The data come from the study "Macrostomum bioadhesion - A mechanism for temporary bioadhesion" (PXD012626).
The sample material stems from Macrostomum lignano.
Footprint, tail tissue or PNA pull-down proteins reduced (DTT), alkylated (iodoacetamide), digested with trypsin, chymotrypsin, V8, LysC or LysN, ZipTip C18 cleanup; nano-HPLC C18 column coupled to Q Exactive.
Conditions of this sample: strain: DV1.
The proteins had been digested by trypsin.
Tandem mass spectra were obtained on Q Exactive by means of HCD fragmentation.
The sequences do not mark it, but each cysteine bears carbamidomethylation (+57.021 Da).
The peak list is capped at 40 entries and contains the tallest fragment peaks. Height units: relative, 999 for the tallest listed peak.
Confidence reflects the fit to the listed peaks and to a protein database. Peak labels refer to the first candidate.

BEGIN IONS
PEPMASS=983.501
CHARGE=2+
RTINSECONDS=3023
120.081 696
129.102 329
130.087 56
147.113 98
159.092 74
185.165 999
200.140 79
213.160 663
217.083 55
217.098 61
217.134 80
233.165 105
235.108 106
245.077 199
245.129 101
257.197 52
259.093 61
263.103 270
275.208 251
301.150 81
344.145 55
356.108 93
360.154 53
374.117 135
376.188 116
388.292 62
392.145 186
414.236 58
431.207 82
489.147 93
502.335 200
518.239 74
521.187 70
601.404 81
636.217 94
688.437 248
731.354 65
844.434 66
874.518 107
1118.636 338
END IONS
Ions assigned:
* 147.113 = y1
* 275.208 = y2
* 388.292 = y3
* 502.335 = y4
* 601.404 = y5
* 688.437 = y6
* 874.518 = y7
* 1118.636 = y9
* 213.160 = b2
* 129.102 = y1-H2O
* 130.087 = y1-NH3
* 257.197 = y2-H2O
* 185.165 = a2
* 217.083 = int(DE-CO)
* 217.134 = int(PF-CO)
* 235.108 = int(FD-CO)
* 245.077 = int(DE)
* 245.129 = int(PF)
* 259.093 = int(EE)
* 263.103 = int(FD)
* 301.150 = int(SVN)
* 356.108 = int(DEE-H2O)
* 360.154 = int(DPF)
* 374.117 = int(DEE)
* 376.188 = int(LFD)
* 392.145 = int(FDE)
* 414.236 = int(SVNI)
* 431.207 = int(PFW)
* 489.147 = int(DEED)
* 518.239 = int(PFWS)
* 521.187 = int(FDEE)
* 731.354 = int(PFWSVN)
* 120.081 = imm(F)
* 159.092 = imm(W)
Peptide matches:
#1 VLFDEEDPFWSVNIKK: 99%
Calculated mass: 1964.9884 Da
Share of listed intensity explained: 93%
Bond coverage: 9 of 15
Neutral mass: 1964.987 Da
Residues the ladder does not order: V1-L2, F3-D7, P8-F9